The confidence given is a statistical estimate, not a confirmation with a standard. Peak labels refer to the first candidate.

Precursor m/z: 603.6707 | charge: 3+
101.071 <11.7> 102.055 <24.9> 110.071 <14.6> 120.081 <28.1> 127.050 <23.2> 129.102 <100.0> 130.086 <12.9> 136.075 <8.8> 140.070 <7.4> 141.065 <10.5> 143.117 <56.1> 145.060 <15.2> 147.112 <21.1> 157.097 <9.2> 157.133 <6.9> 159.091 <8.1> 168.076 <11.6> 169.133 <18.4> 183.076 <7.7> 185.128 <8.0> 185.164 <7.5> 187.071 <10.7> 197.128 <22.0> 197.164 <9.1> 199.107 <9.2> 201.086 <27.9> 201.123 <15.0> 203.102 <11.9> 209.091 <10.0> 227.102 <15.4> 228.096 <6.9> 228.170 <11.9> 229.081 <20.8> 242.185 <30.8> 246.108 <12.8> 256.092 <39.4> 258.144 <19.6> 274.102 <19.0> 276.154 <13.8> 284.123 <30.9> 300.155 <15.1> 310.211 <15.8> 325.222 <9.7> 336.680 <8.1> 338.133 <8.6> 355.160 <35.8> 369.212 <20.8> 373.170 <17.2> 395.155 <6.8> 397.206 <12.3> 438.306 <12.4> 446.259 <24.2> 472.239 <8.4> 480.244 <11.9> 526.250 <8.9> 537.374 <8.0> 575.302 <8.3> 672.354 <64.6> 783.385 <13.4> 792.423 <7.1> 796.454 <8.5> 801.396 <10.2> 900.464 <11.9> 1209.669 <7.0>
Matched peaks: 147.112 y1, 276.154 y2, 446.259 y4, 575.302 y5, 672.354 y6, 336.680 y6++, 801.396 y7, 900.464 y8, 1209.669 y11, 274.102 b2, 373.170 b3, 472.239 b4, 796.454 b7, 129.102 y1-H2O, 130.086 y1-NH3, 258.144 y2-H2O, 783.385 y7-H2O, 256.092 b2-H2O, 355.160 b3-H2O, 145.060 a1, 246.108 a2, 284.123 int. PEG, 300.155 int. EGI, 310.211 int. PVI, 325.222 int. VKP, 397.206 int. PEGI, 438.306 int. KPVI, 526.250 int. PEGIE, 102.055 Imm-E
Peptide candidates:
  [+57.0215]-DTVVKPVIVEPEGIEK (confidence 75%)
Neutral mass: 1807.990 Da

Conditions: In terms of species, the sample is from Rattus norvegicus. Sample details: method: nanoLC-MS/MS, data-dependent acquisition, label-free. The sample was digested using trypsin.